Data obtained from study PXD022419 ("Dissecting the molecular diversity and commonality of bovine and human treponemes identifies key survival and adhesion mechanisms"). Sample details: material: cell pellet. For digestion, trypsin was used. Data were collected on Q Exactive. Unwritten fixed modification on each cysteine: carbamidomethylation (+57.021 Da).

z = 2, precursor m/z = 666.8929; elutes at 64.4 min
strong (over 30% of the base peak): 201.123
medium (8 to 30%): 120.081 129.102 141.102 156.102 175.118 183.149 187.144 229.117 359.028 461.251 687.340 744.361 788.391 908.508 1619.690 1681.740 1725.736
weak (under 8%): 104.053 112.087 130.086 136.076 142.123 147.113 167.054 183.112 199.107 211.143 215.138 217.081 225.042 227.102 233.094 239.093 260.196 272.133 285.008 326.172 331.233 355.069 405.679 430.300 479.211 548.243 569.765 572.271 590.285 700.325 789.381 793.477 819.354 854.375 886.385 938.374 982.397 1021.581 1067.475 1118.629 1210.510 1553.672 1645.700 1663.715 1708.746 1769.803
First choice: LTPIDYTVVALK
Posterior probability: 0.90
Not ruled out: none in contention
PTMs: none | Monoisotopic mass: 1331.7701 Da | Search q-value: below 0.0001 | From protein: CRISPR system Cms protein Csm5 (HMPREF9195_00769, A0AA87NMY7) | Residues: 24-35 | Residues whose order the peaks leave open: L1-T2, Y6-V8
Fragment ions: 908.508 = y8, 129.102 = y1-H2O, 187.144 = a2, 147.113 = y1, 1021.581 = y9, 215.138 = b2, 793.477 = y7, 331.233 = y3, 430.300 = y4, 130.086 = y1-NH3, 136.076 = imm(Y), 260.196 = y2